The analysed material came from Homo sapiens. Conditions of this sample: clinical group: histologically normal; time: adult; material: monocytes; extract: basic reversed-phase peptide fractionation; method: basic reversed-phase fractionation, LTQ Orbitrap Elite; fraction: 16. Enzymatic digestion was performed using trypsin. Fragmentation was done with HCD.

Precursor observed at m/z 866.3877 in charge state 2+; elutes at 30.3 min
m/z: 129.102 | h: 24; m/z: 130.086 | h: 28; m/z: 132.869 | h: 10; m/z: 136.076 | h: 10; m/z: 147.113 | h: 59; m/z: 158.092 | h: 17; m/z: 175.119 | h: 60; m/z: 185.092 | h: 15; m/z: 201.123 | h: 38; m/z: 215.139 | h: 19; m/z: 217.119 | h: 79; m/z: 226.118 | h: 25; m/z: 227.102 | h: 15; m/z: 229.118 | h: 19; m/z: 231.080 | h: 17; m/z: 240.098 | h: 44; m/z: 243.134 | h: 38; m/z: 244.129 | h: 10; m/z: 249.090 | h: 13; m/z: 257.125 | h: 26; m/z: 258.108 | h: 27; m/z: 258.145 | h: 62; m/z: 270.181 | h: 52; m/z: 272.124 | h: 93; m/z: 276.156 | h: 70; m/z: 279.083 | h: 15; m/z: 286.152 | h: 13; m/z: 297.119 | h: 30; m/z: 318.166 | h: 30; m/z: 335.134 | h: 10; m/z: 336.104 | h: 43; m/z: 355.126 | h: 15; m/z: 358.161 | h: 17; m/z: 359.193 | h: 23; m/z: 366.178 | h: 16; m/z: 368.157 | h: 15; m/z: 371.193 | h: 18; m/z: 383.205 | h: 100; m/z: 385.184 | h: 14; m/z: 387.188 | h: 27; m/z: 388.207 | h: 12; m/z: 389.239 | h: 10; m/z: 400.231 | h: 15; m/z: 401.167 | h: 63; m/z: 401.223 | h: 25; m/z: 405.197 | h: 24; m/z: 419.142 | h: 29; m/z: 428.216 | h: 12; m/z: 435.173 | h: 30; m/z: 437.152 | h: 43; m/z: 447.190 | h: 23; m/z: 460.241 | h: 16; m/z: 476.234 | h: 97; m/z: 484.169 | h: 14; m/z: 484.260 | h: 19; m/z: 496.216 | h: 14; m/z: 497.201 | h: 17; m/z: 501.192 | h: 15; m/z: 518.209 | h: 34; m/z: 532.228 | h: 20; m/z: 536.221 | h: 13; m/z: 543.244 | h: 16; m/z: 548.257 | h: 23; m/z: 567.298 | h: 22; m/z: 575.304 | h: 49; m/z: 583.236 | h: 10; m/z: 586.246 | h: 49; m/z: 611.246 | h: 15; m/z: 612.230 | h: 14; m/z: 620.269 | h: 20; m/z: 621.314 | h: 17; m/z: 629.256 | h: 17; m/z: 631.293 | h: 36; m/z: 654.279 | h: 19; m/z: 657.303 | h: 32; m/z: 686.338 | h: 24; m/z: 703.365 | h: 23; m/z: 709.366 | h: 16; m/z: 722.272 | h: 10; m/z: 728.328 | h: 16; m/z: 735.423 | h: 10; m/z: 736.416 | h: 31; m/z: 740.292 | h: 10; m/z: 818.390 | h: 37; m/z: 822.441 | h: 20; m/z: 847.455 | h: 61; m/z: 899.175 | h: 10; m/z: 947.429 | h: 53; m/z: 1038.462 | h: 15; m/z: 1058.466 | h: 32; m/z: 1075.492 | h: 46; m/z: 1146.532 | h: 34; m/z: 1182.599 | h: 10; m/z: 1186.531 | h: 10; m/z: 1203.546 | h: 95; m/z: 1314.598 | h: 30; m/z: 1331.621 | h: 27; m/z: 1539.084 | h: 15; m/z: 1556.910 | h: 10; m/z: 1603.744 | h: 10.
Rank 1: (+43.01)-DLEQGAQEDQVAEEK [99%]
Modifications: carbamylation on the N-terminus | Theoretical neutral mass: 1730.7595 Da | Matched intensity: 42% | Organism: Homo sapiens | Precursor neutral mass: 1730.761 Da | Residues whose order the peaks leave open: D1-L2
Annotation: 147.11 y1; 276.16 y2; 405.20 y3; 476.23 y4; 575.30 y5; 703.37 y6; 818.39 y7; 947.43 y8; 1075.49 y9; 1146.53 y10; 1203.55 y11; 1331.62 y12; 272.12 b2; 401.17 b3; 586.25 b5; 129.10 y1-H2O; 130.09 y1-NH3; 258.15 y2-H2O; 387.19 y3-H2O; 686.34 y6-NH3; 1058.47 y9-NH3; 1186.53 y11-NH3; 1314.60 y12-NH3; 657.30 y12-H2O++; 244.13 a2; 257.13 internal QGA; 371.19 internal LEQ; 385.18 internal QGAQ; 428.22 internal LEQG; 501.19 internal QEDQ